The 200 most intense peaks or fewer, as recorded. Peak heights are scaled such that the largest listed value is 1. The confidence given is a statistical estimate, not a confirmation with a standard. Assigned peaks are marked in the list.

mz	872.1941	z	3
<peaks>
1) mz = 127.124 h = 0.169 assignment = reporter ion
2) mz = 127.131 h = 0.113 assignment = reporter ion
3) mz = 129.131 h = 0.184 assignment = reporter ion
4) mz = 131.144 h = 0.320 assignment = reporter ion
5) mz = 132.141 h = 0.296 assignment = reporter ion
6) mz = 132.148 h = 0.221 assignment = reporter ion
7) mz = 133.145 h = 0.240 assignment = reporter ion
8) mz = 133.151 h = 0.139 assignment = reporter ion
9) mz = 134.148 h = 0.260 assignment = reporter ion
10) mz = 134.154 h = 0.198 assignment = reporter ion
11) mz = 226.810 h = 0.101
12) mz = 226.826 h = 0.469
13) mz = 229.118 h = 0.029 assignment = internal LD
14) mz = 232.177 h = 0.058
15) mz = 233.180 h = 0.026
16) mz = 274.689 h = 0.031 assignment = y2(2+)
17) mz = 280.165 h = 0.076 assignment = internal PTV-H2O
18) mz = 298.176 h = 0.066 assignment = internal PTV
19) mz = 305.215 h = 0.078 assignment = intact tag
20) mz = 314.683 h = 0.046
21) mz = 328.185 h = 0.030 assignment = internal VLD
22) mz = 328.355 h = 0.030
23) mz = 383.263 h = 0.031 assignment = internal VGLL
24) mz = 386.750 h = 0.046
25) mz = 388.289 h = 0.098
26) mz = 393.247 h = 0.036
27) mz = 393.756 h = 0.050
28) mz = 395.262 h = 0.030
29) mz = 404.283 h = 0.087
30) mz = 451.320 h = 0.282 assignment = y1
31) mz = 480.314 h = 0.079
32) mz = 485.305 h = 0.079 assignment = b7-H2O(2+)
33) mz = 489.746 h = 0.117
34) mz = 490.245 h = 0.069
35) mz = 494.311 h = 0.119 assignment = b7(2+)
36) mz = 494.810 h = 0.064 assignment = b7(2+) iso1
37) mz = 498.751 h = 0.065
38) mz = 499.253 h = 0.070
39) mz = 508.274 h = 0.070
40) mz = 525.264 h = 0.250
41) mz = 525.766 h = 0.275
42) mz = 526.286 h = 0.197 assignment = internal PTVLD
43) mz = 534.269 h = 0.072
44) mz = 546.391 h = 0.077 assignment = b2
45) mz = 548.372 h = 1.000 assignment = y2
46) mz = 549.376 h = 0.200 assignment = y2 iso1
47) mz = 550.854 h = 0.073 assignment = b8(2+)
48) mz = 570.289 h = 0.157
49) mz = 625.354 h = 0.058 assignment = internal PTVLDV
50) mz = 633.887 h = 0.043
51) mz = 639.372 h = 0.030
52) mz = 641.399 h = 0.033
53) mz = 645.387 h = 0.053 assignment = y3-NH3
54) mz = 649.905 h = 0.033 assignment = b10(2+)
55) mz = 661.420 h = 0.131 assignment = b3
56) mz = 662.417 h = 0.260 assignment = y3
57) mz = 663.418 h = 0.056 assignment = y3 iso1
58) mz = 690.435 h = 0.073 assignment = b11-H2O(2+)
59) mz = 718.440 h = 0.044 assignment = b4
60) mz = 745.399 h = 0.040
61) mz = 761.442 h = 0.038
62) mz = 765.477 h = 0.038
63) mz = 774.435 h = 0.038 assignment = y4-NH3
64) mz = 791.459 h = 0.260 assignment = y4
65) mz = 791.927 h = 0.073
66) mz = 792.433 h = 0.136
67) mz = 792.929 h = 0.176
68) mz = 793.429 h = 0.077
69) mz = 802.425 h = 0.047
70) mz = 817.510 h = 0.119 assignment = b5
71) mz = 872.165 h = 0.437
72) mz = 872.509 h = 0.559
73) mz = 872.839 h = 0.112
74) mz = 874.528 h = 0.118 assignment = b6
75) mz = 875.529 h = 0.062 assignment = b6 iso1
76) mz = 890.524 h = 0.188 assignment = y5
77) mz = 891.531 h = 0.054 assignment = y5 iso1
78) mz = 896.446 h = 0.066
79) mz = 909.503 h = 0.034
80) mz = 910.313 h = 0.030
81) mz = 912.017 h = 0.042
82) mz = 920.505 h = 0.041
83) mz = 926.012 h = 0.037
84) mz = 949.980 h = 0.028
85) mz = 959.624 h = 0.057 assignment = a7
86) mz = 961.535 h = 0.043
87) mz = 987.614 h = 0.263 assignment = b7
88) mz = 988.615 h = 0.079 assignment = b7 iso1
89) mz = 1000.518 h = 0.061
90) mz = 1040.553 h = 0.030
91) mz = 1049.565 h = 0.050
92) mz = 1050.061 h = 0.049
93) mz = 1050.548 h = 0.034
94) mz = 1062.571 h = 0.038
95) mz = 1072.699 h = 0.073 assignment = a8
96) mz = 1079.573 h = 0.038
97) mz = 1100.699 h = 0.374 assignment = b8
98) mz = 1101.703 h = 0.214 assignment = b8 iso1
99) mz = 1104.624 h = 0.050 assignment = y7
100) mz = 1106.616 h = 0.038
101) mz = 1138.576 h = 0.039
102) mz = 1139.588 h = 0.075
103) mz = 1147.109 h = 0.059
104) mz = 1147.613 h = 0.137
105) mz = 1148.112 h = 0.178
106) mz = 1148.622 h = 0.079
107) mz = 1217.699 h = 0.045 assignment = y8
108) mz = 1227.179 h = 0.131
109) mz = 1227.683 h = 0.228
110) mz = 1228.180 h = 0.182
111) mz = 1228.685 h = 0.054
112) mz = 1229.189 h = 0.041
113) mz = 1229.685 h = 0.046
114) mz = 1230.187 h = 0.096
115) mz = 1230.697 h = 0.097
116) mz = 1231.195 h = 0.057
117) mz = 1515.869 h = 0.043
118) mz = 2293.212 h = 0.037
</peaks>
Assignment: LK[TMTpro]DGVGLLPTVLDVVENPK[TMTpro] (0.99)
PTMs: a TMTpro tag on K2 and a TMTpro tag on K19 | Chemical formula: C107[13C]14H206N24[15N]4O34 | Calculated monoisotopic mass: 2613.5602 Da | Explained intensity: 53% | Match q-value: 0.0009

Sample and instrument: Protein digestion was performed with trypsin. MS/MS acquired on Orbitrap Fusion Lumos.